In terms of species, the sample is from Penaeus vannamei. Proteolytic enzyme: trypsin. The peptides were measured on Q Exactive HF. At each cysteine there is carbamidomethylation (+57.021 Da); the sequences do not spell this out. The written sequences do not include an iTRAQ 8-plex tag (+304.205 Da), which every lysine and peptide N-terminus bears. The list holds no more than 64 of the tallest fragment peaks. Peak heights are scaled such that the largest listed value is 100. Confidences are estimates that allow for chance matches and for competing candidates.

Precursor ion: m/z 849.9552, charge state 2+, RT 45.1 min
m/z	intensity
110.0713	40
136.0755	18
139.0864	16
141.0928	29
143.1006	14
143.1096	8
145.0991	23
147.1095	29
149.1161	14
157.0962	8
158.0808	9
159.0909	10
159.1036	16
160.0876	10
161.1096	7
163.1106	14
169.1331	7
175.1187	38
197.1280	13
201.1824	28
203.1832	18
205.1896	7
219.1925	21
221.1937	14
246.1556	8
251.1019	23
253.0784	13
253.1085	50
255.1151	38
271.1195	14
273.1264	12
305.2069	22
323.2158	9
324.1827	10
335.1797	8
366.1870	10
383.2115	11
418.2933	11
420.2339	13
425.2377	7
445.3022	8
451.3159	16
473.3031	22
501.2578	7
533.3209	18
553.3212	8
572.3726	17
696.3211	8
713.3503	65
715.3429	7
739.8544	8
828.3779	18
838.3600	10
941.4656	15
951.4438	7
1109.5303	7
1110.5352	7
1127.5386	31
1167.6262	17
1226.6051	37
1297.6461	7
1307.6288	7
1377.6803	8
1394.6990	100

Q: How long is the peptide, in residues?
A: Residues: 12.

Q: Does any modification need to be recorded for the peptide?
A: Negative.

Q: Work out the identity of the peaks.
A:
ion	m/z
y1 +R	175.1187
y2 +A	246.1556
y3 +H	383.2115
y5 +GI	553.3212
y6 +C	713.3503
y7 +D	828.3779
y8 +I	941.4656
y9 +W	1127.5386
y10 +V	1226.6051
y11 +A	1297.6461
b2 +PA	473.3031
b3 +V	572.3726
y3-NH3	366.1870
y6-NH3	696.3211
y9-H2O	1109.5303
a2	445.3022
imm. H	110.0713
imm. W	159.0909
y9-H2O iso1	1110.5352

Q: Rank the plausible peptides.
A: PAVWIDCGIHAR
Reliability: 99%

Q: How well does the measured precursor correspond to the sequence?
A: m/z (calc) = 849.9562; error = -1.2 ppm.

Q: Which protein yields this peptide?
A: Putative carboxypeptidase A1-like (C7M84_005109, A0A3R7QEK8), residues 275 to 286.

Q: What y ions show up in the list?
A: y1, y2, y3, y5, y6, y7, y8, y9, y10 and y11.